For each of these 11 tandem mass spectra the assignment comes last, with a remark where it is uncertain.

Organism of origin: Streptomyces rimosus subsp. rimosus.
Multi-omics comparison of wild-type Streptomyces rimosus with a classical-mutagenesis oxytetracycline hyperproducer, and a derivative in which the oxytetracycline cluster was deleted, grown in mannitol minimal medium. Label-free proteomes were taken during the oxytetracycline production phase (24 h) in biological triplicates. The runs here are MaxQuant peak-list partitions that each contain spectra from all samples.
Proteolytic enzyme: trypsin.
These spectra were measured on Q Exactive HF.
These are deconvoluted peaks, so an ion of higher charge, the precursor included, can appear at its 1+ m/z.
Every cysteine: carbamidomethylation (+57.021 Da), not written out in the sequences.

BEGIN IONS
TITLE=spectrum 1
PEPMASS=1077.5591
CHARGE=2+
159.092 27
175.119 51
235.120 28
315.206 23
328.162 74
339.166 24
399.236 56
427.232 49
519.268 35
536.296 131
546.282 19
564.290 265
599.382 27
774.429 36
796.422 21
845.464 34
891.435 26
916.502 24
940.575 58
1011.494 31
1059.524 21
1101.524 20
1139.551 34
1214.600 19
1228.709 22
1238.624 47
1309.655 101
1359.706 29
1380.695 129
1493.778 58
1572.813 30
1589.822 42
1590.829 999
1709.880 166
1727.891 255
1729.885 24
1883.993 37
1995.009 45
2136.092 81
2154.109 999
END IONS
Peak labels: imm. W 159.092; y1 175.119; HP internal 235.120; b4 328.162; a5 399.236; b5 427.232; a6 536.296; b6-H2O 546.282; b6 564.290; b8 774.429; b9 845.464; b10 916.502; y8 1011.494; y9 1139.551; y10 1238.624; y11 1309.655; b14 1359.706; y12 1380.695; y13 1493.778; y14-H2O 1572.813; y14 1590.829; y15-H2O 1709.880; y15 1727.891; y17 1883.993; y18-NH3 1995.009; parent 2154.109
Putative IDs:
#1 AAQGVHPIAAVQSEWSLFSR, 0.99

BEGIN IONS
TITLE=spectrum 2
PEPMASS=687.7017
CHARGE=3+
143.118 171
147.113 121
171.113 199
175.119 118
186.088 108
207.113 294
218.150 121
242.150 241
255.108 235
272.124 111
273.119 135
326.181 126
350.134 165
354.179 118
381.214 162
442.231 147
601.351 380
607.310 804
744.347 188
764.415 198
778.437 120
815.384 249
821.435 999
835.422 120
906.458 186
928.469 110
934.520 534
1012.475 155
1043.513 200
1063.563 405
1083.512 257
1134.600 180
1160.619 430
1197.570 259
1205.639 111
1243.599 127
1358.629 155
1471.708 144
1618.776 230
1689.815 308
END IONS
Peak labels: y1 175.119; y8-NH3(2+) 381.214; y16-NH3(2+) 764.415; y8 778.437; y11 1063.563; y12 1160.619
Putative IDs:
#1 M(ox)GQLASLALPGLDGPVHAAAR, 0.60

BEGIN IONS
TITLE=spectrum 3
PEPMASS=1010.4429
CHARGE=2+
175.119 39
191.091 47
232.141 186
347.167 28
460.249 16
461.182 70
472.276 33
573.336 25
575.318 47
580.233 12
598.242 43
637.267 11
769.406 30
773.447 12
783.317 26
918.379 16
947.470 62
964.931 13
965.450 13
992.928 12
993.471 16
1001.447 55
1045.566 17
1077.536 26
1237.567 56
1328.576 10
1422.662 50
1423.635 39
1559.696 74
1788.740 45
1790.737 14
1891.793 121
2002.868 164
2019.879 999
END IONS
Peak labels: y1 175.119; y2 232.141; y3 347.167; y4 460.249; b4 461.182; y5 573.336; b5-H2O 580.233; b5 598.242; y7 773.447; b7 783.317; parent-H2O(2+) 1001.447; y10 1077.536; y11 1237.567; y13 1422.662; y14 1559.696; b16 1788.740; y17 1891.793; parent 2019.879
Putative IDs:
#1 KGCDHGQCGSCTVLLDGR, 0.99

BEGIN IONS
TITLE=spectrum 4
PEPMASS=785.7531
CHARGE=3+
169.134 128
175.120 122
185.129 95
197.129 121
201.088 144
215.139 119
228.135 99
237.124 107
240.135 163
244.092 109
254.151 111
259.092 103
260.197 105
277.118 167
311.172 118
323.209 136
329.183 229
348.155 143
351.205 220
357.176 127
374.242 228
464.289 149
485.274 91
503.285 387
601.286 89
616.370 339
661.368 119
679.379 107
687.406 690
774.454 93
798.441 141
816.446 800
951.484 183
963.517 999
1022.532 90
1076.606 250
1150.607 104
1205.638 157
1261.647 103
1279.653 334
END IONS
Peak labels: PV-CO internal 169.134; AI internal 185.129; PV internal 197.129; AE internal 201.088; NL internal 228.135; b2-H2O 240.135; EN internal 244.092; GPV internal 254.151; EE internal 259.092; y2 260.197; FE internal 277.118; b3-H2O 311.172; b3 329.183; FEA internal 348.155; PGPV internal 351.205; IEN internal 357.176; y3 374.242; PGPVL internal 464.289; y4-H2O 485.274; y4 503.285; y5 616.370; b7-H2O 661.368; b7 679.379; y6 687.406; b8-H2O 774.454; y7-H2O 798.441; y7 816.446; y8 963.517; y9 1076.606; b12 1150.607; y10 1205.638; b13-H2O 1261.647; b13 1279.653
Putative IDs:
#1 EKAPGPVLGTAEELFEAIENLK, 0.99

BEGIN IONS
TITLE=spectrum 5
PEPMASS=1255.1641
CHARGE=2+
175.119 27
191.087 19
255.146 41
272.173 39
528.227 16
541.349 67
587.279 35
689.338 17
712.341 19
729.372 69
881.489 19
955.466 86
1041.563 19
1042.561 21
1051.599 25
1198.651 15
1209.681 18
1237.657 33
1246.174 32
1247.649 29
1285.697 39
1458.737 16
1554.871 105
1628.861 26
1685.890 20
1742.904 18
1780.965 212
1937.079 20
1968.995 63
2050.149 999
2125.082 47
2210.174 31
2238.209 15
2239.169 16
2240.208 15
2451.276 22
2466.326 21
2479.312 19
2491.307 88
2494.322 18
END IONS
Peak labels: y1 175.119; y2-NH3 255.146; y2 272.173; y5 541.349; b6-NH3 712.341; b6 729.372; y9 881.489; b8 955.466; y11 1051.599; y12 1198.651; parent-H2O(2+) 1246.174; y13 1285.697; b13 1458.737; y16 1554.871; b15 1628.861; b16 1685.890; b17 1742.904; y18 1780.965; y19 1937.079; b19 1968.995; y20 2050.149
Putative IDs:
#1 IACDLRPEGLVSFGLGGPEIGVPR, 0.99

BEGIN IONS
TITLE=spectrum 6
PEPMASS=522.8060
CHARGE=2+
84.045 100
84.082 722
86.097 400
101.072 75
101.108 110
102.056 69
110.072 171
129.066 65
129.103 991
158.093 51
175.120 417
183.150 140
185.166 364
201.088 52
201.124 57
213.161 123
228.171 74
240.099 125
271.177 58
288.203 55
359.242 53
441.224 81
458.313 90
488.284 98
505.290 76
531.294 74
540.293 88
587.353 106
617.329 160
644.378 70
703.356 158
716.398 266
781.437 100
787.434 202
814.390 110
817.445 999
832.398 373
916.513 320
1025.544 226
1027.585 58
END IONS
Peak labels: imm. E-H2O 84.045; imm. K-NH3 84.082; imm. L/I 86.097; a1 101.108; imm. E 102.056; y1-NH3 158.093; y1 175.120; b2 228.171; y2-NH3 271.177; y2 288.203; y3 359.242; y4 488.284; y5 617.329; y6 716.398; y7 817.445; y8 916.513
Putative IDs:
#1 KVTVEEAIR, 0.99

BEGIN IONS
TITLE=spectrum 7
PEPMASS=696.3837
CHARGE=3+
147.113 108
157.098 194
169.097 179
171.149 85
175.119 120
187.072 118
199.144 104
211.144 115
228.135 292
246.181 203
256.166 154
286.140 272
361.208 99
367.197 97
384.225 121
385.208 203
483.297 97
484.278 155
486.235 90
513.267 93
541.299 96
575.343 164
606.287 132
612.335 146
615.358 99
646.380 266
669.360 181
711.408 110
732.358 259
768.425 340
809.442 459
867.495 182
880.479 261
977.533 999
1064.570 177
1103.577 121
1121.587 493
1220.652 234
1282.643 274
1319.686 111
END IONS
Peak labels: y1 147.113; b2 157.098; PA internal 169.097; VV-CO internal 171.149; GE internal 187.072; VV internal 199.144; VQ internal 228.135; y2 246.181; b3 256.166; VGE internal 286.140; y3 361.208; b4-NH3 367.197; b4 384.225; VGEV internal 385.208; b5 483.297; y5 575.343; y6 646.380; b7 669.360; b8 768.425; y7 809.442; b9 867.495; y8 880.479; y9 977.533; y10 1064.570; y11-H2O 1103.577; y11 1121.587; y12 1220.652
Putative IDs:
#1 GVVQVGEVVVGSPAYATIDVK, 0.99

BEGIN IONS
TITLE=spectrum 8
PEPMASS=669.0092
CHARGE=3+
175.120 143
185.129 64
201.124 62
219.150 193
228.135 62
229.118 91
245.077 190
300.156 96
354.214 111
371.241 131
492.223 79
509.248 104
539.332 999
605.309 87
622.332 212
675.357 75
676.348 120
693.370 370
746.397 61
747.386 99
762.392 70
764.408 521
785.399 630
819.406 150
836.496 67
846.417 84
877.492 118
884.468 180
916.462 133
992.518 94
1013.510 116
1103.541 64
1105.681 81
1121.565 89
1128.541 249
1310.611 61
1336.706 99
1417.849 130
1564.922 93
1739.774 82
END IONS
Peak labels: y1 175.120; AI internal 185.129; LD-CO internal 201.124; LD internal 229.118; DE internal 245.077; ALD internal 300.156; y3-NH3 354.214; y3 371.241; b5-NH3 492.223; b5 509.248; y5 539.332; b6-NH3 605.309; b6 622.332; b7-H2O 675.357; b7-NH3 676.348; b7 693.370; b8-H2O 746.397; b8-NH3 747.386; b8 764.408; y7 785.399; b9 877.492; y8 884.468; b10 992.518; y9 1013.510; b11-H2O 1103.541; b11 1121.565; y10 1128.541
Putative IDs:
#1 QHATAIAALDEVDMPAPVR, 0.99

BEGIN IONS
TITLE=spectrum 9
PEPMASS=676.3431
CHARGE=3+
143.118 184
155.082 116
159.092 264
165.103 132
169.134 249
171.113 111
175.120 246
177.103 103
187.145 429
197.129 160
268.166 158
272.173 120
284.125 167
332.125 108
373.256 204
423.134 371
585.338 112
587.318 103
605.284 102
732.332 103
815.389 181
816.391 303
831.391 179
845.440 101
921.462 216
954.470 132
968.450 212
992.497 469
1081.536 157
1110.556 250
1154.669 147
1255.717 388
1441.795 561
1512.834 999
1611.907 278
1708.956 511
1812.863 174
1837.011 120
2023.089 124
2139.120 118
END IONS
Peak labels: y1 175.120; a2 177.103; y5 587.318; y8 954.470; y10 1110.556
Putative IDs:
#1 GFNIDSLAVGVTEHPDISR, 0.60

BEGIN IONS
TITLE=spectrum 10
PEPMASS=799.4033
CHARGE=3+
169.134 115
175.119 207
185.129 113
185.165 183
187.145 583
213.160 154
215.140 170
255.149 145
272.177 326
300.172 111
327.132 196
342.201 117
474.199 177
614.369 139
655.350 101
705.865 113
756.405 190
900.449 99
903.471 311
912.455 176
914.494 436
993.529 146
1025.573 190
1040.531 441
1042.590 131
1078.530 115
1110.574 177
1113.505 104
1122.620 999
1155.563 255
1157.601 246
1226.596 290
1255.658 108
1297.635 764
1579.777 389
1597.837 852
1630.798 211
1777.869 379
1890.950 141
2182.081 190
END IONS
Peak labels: a2 187.145; b2 215.140; y10 914.494; y11-NH3 1025.573; y11 1042.590; y12 1157.601; b15 1579.777; y17 1630.798; y18 1777.869; y19 1890.950; y22 2182.081
Putative IDs:
#1 TLGSFLFSGDDVDKPAGVLSGGEK, 0.90

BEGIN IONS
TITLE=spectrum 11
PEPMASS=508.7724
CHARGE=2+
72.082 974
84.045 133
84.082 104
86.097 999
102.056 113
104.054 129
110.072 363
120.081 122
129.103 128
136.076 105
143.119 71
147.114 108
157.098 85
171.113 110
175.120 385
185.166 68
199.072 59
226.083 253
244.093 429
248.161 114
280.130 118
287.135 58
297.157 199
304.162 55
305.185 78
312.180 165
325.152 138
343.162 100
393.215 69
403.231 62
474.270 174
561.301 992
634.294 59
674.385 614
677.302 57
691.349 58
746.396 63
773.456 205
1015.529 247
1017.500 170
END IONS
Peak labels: imm. V 72.082; imm. E-H2O 84.045; imm. L/I 86.097; a1 102.056; AV-CO internal 143.119; AV internal 171.113; y1 175.120; b2-H2O 226.083; b2 244.093; y2-NH3 287.135; y2 304.162; b3-H2O 325.152; b3 343.162; y3 403.231; y4 474.270; y5 561.301; y6 674.385; y7 773.456
Putative IDs:
#1 ENVISAVER, 0.99